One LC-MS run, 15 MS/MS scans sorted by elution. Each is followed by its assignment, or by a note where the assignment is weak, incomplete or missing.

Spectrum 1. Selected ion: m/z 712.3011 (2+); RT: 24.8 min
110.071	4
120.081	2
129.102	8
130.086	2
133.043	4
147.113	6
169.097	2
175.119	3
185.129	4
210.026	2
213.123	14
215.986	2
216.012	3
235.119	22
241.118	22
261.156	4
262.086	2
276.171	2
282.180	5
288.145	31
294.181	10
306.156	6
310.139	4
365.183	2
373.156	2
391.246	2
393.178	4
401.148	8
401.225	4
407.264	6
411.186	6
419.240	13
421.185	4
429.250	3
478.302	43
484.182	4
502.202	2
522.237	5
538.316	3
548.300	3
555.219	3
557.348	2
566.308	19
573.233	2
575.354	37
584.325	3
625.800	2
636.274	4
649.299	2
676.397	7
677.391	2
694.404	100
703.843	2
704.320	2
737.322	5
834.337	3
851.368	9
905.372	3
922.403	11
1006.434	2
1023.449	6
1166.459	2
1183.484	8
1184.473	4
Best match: (+26.02)-VDC(+57.02)TANTNTC(+57.02)NK - good
Monoisotopic mass: 1422.5868 Da
Bonds covered: 10 of 11
Identified fragments:
y1-H2O 129.102
y1-NH3 130.086
Imm-C(cam) 133.043
y1 147.113
a2 213.123
b2 241.118
y2 261.156
a3 373.156
b3 401.148
y3 421.185
b4-H2O 484.182
b4 502.202
y4 522.237
b5-H2O 555.219
b5 573.233
y5 636.274
y6 737.322
y7-NH3 834.337
y7 851.368
y8-NH3 905.372
y8 922.403
y9-NH3 1006.434
y9 1023.449
y10-NH3 1166.459
y10 1183.484

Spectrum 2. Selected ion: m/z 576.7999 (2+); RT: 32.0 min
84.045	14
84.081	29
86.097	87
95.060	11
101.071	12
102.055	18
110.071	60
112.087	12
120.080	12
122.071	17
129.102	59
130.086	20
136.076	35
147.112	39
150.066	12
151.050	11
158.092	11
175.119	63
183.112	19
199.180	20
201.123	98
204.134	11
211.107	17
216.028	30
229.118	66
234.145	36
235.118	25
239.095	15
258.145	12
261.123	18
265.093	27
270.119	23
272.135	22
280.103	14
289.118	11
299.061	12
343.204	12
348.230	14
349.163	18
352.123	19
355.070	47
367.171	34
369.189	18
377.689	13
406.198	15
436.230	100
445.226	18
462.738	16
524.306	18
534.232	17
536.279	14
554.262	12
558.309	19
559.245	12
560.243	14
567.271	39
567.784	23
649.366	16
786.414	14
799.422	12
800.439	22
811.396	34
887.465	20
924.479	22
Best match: (+42.01)-SVIGHLHPHGG - fair
Identified fragments:
Imm-L/I 86.097
a1 102.055
Imm-H 110.071
a2 201.123
b2-H2O 211.107
b2 229.118
y3 270.119
y4-H2O 349.163
y4 367.171
y7^2 377.689
y8^2 406.198
internal GHLH 445.226
y9^2 462.738
b5 536.279
parent-H2O^2 567.784
b6 649.366
b7 786.414
y8 811.396
y9 924.479

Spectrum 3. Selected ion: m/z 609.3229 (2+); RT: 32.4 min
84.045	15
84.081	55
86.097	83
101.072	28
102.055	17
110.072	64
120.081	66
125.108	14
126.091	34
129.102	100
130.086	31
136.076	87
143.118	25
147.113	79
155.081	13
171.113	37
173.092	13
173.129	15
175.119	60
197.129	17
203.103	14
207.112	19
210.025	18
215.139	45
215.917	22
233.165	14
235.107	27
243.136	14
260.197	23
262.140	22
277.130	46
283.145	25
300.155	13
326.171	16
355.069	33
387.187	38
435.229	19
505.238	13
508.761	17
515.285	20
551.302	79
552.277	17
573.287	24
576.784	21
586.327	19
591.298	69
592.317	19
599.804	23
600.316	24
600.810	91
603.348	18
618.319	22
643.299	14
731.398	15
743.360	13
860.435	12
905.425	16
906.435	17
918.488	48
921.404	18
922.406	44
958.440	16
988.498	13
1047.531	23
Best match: (+42.01)-KESDLSGAQIK - good
Monoisotopic mass: 1216.6299 Da
Bonds covered: 6 of 10
Identified fragments:
Imm-E-H2O 84.045
Imm-K-NH3 84.081
Imm-L/I 86.097
Imm-Q 101.072
Imm-E 102.055
y1-H2O 129.102
y1-NH3 130.086
a1 143.118
y1 147.113
b1 171.113
y2 260.197
b2 300.155
b3 387.187
parent-H2O^2 600.316
parent-NH3^2 600.810
y6 603.348
y9 918.488
b9 958.440
y10 1047.531

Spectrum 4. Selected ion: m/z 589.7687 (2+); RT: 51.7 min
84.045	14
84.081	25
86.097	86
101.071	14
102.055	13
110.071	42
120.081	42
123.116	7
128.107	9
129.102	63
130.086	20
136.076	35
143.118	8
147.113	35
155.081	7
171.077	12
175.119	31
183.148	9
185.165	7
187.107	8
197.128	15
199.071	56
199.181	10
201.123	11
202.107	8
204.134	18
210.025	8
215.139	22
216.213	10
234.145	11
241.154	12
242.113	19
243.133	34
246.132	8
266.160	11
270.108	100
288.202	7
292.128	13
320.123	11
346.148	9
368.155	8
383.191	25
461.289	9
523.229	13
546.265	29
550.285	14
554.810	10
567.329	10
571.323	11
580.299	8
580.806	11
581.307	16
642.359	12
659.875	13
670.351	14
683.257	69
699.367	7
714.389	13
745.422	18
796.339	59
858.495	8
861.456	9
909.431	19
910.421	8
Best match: (+26.02)-DGALIC(+57.02)TSC(+57.02)R - good
Monoisotopic mass: 1177.5220 Da
Bonds covered: 6 of 9
Identified fragments:
Imm-L/I 86.097
a2 171.077
y1 175.119
b2 199.071
a3 242.113
b3 270.108
b4 383.191
y4 523.229
y5 683.257
y6 796.339
y7 909.431

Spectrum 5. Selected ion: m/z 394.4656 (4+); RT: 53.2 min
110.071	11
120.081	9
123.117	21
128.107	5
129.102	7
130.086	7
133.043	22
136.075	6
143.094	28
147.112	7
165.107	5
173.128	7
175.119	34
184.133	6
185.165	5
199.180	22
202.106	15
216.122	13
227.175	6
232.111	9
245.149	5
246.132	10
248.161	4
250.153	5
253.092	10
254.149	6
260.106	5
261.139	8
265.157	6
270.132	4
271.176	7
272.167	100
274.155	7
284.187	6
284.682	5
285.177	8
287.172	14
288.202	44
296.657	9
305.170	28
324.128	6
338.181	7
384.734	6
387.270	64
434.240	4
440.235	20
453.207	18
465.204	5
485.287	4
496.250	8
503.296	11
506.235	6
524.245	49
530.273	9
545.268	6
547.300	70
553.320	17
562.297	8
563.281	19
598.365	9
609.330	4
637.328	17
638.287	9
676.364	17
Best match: GGDHSLAIGTIIGHAR - tentative
Identified fragments:
Imm-H 110.071
y1 175.119
y4 440.235
y5 553.320
b7 638.287

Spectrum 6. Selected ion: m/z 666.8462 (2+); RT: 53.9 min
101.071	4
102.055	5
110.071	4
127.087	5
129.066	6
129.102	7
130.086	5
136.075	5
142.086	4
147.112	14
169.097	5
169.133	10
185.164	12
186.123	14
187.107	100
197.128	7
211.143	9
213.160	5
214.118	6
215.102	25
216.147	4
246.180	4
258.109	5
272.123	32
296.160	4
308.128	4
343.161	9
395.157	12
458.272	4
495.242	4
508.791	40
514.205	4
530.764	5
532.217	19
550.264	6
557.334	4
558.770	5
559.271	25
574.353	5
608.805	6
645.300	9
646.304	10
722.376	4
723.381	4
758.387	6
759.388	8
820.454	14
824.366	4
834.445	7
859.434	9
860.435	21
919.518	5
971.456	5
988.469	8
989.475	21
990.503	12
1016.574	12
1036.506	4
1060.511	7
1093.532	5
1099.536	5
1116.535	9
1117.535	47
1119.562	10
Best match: N(+0.98)VQGVNYVSPVR - speculative; alternatively NVQ(+0.98)GVNYVSPVR - speculative
Too few site-determining ions to place the modification firmly.
Identified fragments, taking the likeliest candidate:
Imm-Q 101.071
Imm-Y 136.075
a2 187.107
b2 215.102
b3 343.161
y4 458.272
y5 557.334
y7 834.445

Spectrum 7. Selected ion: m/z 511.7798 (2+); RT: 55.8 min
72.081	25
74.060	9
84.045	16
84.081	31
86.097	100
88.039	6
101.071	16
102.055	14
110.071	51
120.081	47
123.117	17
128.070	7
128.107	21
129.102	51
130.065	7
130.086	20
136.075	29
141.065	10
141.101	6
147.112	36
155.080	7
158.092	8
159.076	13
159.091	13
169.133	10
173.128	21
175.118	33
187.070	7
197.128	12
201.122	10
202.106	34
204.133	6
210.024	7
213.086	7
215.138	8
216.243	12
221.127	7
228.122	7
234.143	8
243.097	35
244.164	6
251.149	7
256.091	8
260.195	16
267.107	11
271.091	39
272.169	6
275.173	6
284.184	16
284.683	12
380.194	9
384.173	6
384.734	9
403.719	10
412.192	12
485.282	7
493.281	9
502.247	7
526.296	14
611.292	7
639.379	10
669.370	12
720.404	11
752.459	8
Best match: (+26.02)-DELIHELK - fair
Identified fragments:
Imm-E-H2O 84.045
Imm-K-NH3 84.081
Imm-L/I 86.097
Imm-D 88.039
Imm-E 102.055
Imm-H 110.071
y1-H2O 129.102
y1-NH3 130.086
y1 147.112
a2 243.097
y2 260.195
b2 271.091
b3 384.173
y4 526.296
y5 639.379
y6 752.459

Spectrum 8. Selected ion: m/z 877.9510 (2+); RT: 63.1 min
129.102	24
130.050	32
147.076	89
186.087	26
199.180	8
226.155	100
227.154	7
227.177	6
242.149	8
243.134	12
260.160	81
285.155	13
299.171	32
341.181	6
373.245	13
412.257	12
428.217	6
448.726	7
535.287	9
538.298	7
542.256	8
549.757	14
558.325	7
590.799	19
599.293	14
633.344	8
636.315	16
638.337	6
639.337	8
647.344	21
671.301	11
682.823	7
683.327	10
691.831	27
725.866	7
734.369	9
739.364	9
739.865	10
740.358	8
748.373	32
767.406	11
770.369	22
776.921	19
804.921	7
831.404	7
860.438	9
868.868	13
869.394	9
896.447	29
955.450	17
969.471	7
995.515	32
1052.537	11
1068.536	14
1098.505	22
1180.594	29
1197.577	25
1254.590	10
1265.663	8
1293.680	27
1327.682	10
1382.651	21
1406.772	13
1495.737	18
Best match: SDPKPGGTTQEVGQLLQ - firm
Monoisotopic mass: 1753.8846 Da
Bonds covered: 10 of 16
Termini: one end was not made by the enzyme
Identified fragments:
y1-NH3 130.050
y1 147.076
internal GQ 186.087
internal LL-CO 199.180
internal PK 226.155
internal LL 227.177
y2-H2O 242.149
y2-NH3 243.134
y2 260.160
internal VGQ 285.155
internal GQL 299.171
internal DPK 341.181
y3 373.245
internal GQLL 412.257
b4 428.217
internal PKPGGT 538.298
internal PGGTTQ 542.256
b11^2 549.757
y5 558.325
b12^2 599.293
b14-H2O^2 682.823
b14-H2O^2 isotope 683.327
b14^2 691.831
b15-H2O^2 739.364
b15-NH3^2 739.865
b8 740.358
b15^2 748.373
y15^2 776.921
b16^2 804.921
b10 969.471
b11 1098.505
b12 1197.577
b13 1254.590
y13 1327.682
b14 1382.651
b15 1495.737

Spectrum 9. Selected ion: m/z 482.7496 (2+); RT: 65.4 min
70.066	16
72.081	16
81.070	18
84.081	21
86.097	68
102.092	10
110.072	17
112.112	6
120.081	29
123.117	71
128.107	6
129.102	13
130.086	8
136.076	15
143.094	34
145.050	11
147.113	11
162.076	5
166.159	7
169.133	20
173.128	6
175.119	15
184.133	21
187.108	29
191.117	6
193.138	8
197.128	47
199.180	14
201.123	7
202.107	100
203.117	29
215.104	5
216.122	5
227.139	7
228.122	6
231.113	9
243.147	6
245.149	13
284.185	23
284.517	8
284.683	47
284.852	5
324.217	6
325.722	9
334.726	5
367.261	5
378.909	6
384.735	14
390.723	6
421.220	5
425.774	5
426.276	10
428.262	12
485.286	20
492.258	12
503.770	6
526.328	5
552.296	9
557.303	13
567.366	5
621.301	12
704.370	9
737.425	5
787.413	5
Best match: (+26.02)-IGFEAVM(+15.99)R - fair
Identified fragments:
Imm-V 72.081
Imm-L/I 86.097
a1 112.112
Imm-F 120.081
a2 169.133
y1 175.119
b2 197.128
y3 421.220
y4-CH4SO 428.262
y4 492.258
y5-CH4SO 557.303
y5 621.301
y6-CH4SO 704.370

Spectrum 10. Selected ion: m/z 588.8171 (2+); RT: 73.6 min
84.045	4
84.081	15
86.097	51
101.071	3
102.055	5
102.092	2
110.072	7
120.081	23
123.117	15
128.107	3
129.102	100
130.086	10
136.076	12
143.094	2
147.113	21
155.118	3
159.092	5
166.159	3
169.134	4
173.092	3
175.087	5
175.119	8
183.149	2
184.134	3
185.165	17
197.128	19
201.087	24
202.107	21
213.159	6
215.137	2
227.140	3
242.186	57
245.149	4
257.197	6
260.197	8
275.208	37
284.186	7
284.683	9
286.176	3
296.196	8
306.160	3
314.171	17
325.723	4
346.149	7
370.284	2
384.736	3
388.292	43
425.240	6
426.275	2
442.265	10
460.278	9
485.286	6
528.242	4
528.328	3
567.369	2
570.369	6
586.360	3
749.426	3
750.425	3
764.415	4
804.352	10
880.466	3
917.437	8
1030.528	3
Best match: (+42.01)-RDVDFELIK - tentative
Identified fragments:
Imm-E-H2O 84.045
Imm-K-NH3 84.081
Imm-L/I 86.097
Imm-E 102.055
Imm-F 120.081
y1-H2O 129.102
y1-NH3 130.086
y1 147.113
y2-H2O 242.186
y2 260.197
b4 528.242
y6 764.415
b6 804.352
b7 917.437
b8 1030.528

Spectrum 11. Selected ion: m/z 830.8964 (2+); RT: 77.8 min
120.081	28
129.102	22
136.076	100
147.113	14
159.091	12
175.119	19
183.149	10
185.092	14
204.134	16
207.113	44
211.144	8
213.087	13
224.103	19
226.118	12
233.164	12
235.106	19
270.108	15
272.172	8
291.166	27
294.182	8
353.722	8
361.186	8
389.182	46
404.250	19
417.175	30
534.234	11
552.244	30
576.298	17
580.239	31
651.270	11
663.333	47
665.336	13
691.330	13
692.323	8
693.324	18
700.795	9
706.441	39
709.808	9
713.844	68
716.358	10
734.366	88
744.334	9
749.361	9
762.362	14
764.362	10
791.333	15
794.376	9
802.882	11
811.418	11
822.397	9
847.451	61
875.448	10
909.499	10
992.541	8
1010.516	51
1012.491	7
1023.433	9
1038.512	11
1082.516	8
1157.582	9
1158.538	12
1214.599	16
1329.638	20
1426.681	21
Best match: YAPS(+27.99)GFYIASGDISGK - good
Monoisotopic mass: 1659.7781 Da
Bonds covered: 14 of 15
Identified fragments:
Imm-F 120.081
y1-H2O 129.102
Imm-Y 136.076
y1 147.113
internal PS(+27.99)-CO 185.092
y2 204.134
a2 207.113
internal PS(+27.99) 213.087
b2 235.106
internal PS(+27.99)G 270.108
y3 291.166
y4 404.250
internal PS(+27.99)GF 417.175
y6 576.298
internal PS(+27.99)GFY 580.239
b6 651.270
y7 663.333
internal PS(+27.99)GFYI 693.324
y14^2 713.844
y8-H2O 716.358
y8 734.366
y15^2 749.361
y9 847.451
y10 1010.516
y11 1157.582
y12 1214.599
y13 1329.638
y14 1426.681

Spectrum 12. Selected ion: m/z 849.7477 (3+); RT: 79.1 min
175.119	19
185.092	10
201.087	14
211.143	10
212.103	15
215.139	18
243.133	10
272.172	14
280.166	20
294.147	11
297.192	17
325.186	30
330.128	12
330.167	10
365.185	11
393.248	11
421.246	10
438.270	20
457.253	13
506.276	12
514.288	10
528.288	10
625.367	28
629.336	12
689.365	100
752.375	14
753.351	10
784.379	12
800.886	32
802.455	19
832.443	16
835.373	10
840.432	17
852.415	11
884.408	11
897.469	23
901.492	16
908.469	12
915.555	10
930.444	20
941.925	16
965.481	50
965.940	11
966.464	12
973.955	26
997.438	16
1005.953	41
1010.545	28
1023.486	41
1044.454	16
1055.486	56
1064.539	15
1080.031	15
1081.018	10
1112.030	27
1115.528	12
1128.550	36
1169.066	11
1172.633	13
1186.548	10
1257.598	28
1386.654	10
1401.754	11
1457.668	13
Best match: (+57.02)-GPLLVQDVVFTDEM(+15.99)AHFDRER - speculative
Identified fragments:
y1 175.119
b2 212.103
a3 297.192
b3 325.186
b4 438.270
y14-CH4SO^2 852.415
y14^2 884.408
y15^2 941.925
y16-CH4SO^2 973.955
y16-NH3^2 997.438
y16^2 1005.953
y17-CH4SO^2 1023.486
y17^2 1055.486
y18-CH4SO^2 1080.031
y18^2 1112.030

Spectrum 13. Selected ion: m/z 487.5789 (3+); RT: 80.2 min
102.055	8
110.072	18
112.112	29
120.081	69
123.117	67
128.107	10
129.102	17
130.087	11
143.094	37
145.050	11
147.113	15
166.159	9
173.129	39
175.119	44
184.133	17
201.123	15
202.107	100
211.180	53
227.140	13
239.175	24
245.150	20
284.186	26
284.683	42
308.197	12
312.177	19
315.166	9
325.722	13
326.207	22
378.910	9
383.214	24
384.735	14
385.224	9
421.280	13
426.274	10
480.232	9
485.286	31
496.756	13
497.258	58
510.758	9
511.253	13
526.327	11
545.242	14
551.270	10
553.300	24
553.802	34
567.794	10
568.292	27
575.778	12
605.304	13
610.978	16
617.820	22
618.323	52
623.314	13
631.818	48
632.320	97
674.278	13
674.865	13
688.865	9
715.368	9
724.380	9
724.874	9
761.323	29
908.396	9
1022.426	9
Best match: (+26.02)-VLSLNFSEC(+57.02)HTK - fair
Identified fragments:
Imm-E 102.055
Imm-H 110.072
Imm-F 120.081
y1-H2O 129.102
y1-NH3 130.087
y1 147.113
a2 211.180
b2 239.175
b3-H2O 308.197
internal SLN 315.166
b3 326.207
y3 385.224
b4-H2O 421.280
y4 545.242
y6 761.323
y7 908.396
y8 1022.426

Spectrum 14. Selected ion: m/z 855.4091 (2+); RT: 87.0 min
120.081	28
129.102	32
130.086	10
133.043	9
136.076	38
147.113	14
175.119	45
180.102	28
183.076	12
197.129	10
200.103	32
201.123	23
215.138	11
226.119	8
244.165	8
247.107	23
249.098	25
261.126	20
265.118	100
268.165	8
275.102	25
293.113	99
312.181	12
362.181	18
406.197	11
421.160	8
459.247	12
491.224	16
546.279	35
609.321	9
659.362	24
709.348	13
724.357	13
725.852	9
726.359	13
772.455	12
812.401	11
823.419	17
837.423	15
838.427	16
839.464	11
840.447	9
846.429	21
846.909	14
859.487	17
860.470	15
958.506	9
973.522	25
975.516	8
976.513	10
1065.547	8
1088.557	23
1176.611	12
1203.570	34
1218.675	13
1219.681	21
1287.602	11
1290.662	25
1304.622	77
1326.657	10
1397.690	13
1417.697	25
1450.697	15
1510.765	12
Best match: (+42.01)-SYITDDNSLLSFHR - good
Monoisotopic mass: 1708.8057 Da
Bonds covered: 12 of 13
Identified fragments:
Imm-F 120.081
Imm-Y 136.076
y1 175.119
internal IT-H2O 197.129
internal SL 201.123
internal IT 215.138
a2 265.118
b2-H2O 275.102
b2 293.113
y2 312.181
b3 406.197
y3 459.247
y4 546.279
y5 659.362
y12^2 709.348
y6 772.455
parent-NH3^2 846.909
y7 859.487
y8 973.522
y9 1088.557
y10 1203.570
y11-NH3 1287.602
y11 1304.622
y12 1417.697

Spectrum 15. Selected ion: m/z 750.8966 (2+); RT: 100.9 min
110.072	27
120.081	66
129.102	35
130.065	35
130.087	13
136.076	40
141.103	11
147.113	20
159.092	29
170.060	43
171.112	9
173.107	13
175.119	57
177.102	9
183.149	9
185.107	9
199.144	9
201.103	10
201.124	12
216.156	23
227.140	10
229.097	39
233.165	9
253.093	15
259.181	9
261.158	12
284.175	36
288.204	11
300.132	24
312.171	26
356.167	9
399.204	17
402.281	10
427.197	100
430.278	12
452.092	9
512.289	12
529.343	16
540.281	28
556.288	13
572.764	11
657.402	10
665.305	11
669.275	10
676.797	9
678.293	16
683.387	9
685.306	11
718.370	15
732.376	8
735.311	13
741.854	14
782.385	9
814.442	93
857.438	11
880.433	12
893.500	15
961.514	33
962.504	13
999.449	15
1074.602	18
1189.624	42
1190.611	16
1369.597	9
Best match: (+26.02)-VWDLFPEADKVR - fair
Identified fragments:
Imm-F 120.081
Imm-W 159.092
y1 175.119
internal LF-CO 233.165
internal LF 261.158
a2 284.175
b2 312.171
a3 399.204
y3 402.281
b3 427.197
a4 512.289
b4 540.281
y7 814.442
y8 961.514
y9 1074.602
y10 1189.624

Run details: The sample was obtained from Mus musculus. Recorded for this sample: strain: C57BL/6; material: jejunum enterocytes. The sample was digested using trypsin. Peptide fragmentation: HCD.